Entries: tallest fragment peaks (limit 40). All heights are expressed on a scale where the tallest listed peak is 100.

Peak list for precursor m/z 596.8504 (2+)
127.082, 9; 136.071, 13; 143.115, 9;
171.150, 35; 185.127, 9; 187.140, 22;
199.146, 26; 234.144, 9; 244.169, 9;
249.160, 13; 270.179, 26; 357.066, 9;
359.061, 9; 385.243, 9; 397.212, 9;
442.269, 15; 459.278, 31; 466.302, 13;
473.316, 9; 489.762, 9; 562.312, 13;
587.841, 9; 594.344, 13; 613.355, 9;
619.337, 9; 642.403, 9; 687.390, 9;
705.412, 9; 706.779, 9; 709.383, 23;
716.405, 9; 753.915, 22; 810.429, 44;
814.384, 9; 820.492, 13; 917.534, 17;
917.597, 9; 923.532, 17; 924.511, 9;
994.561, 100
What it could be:
#1 VVALTFLSSGAK: probable, 90%
Elemental formula: C55H93N13O16; Share of listed intensity explained: 53%; Bond coverage: 5 of 11; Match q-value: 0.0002
Explained peaks:
171.150,a2
185.127,int(AL)
199.146,b2
270.179,b3
385.243,int(VALT)
397.212,y8-NH3++
466.302,b5-H2O
562.312,y6
587.841,precursor-H2O++
613.355,b6-H2O
709.383,y7
810.429,y8
923.532,y9
994.561,y10

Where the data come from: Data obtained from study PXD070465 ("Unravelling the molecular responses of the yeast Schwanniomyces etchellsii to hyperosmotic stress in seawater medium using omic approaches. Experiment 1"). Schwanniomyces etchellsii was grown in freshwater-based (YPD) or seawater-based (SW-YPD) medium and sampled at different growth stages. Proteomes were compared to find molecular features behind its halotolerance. The sample: organism: Schwanniomyces etchellsii; strain: CECT 11406; material: yeast cells. Protease for the digest: trypsin. Instrument: TripleTOF 6600+.